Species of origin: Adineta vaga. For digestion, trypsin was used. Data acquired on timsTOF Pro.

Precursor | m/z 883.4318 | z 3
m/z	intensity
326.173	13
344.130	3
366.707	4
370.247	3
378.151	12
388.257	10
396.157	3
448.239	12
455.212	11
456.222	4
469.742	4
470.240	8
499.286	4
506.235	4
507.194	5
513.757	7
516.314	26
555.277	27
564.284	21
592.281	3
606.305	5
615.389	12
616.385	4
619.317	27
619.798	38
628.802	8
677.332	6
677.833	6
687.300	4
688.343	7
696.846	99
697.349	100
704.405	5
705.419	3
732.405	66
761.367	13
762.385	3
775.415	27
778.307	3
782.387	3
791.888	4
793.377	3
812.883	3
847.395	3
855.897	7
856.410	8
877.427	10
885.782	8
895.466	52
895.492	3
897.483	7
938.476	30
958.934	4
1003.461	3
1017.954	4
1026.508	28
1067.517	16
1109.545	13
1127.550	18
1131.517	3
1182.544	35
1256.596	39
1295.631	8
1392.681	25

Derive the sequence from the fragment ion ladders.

Neutral precursor mass: 2647.274 Da, from m/z 883.4318 at charge 3+.

y series (read from the C-terminus; start 19.018, water plus a proton):
y? 388.257: +369.239 = a gap, left open
y? 516.314: +128.057 = Q
y? 615.389: +99.075 = V
y? 775.415: +160.026 = C(+57.02)
y? 938.476: +163.061 = Y
y? 1067.517: +129.041 = E
y? 1182.544: +115.027 = D
y? 1295.631: +113.087 = L/I
y? 1392.681: +97.050 = P
Going from the last y ion to the whole peptide (MH+): 1255.60 = a gap, left open

b series | from N-terminus | start H+ (1.007):
b? 506.235: +505.228 = a gap, left open
b? 619.317: +113.082 = L/I
b? 732.405: +113.088 = L/I
b? 895.466: +163.061 = Y
b? 1026.508: +131.042 = M
b? 1127.550: +101.042 = T
b? 1256.596: +129.046 = E

So far the sequence reads {505.228}LLYMTEPLDEYC(+57.02)VQ{369.239}, with masses in place of the unread parts. Any L could be I.

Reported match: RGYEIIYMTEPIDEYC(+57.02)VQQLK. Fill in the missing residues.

505.228 Da is RGYE, whose residues add up to 505.228.
369.239 Da is QLK, whose residues add up to 369.238.
The peptide's calculated mass is 2647.266 Da.

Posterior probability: 0.99
Peak labels: 388.257 -> y3, 516.314 -> y4, 615.389 -> y5, 775.415 -> y6, 938.476 -> y7, 469.742 -> y7^2, 1067.517 -> y8, 1182.544 -> y9, 1295.631 -> y10, 1392.681 -> y11, 696.846 -> y11^2, 761.367 -> y12^2, 958.934 -> y15^2, 506.235 -> b4, 619.317 -> b5, 732.405 -> b6, 366.707 -> b6^2, 895.466 -> b7, 448.239 -> b7^2, 1026.508 -> b8, 513.757 -> b8^2, 1127.550 -> b9, 564.284 -> b9^2, 1256.596 -> b10, 628.802 -> b10^2, 677.332 -> b11^2, 855.897 -> b14^2, 370.247 -> y3-18, 499.286 -> y4-17, 1109.545 -> b9-18, 555.277 -> b9-18^2, 619.798 -> b10-18^2, 782.387 -> b13-18^2, 847.395 -> b14-17^2, 704.405 -> a6, 326.173 -> int PID, 378.151 -> int YMT-18, 396.157 -> int YMT, 455.212 -> int EPID, 778.307 -> int PIDEYC(+57.02), 677.833 -> b11^2+i, 697.349 -> y11^2+i